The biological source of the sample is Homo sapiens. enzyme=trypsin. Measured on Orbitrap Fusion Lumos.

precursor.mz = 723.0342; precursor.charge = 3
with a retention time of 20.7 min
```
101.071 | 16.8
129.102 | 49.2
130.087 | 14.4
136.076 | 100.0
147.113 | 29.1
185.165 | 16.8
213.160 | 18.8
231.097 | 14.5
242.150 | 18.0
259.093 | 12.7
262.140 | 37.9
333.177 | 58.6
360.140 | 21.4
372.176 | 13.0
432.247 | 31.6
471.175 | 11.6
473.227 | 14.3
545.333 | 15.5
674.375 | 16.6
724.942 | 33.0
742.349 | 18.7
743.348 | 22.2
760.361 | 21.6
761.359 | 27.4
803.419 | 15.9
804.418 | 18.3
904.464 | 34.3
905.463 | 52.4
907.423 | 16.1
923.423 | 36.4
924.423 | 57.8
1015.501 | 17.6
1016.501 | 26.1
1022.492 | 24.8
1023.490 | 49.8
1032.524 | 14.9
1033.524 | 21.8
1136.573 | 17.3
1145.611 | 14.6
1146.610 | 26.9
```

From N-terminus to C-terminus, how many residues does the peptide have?
A total of 20 residues.

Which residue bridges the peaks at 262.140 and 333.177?
The peaks are 71.037 apart, matching alanine (A) with residue mass 71.037.

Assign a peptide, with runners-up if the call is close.
KQGGSQSSYVLQTEELVAN[Deamidated]K
Conf.: very strong

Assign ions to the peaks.
101.071 = immonium Q | 129.102 = y1-H2O | 130.087 = y1-NH3 | 136.076 = immonium Y | 147.113 = y1 | 185.165 = int(VL-CO) | 213.160 = int(VL) | 231.097 = int(TE) | 242.150 = int(LQ) | 259.093 = int(EE) | 262.140 = y2 | 333.177 = y3 | 360.140 = int(TEE) | 372.176 = int(EEL) | 432.247 = y4 | 473.227 = int(TEEL) | 545.333 = y5 | 674.375 = y6 | 742.349 = b8-H2O | 760.361 = b8 | 803.419 = y7 | 904.464 = y8 | 923.423 = b9 | 1015.501 = y9-NH3 | 1022.492 = b10 | 1032.524 = y9 | 1145.611 = y10

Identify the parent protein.
Semenogelin-1 (SEMG1, P04279), residues 186 to 205.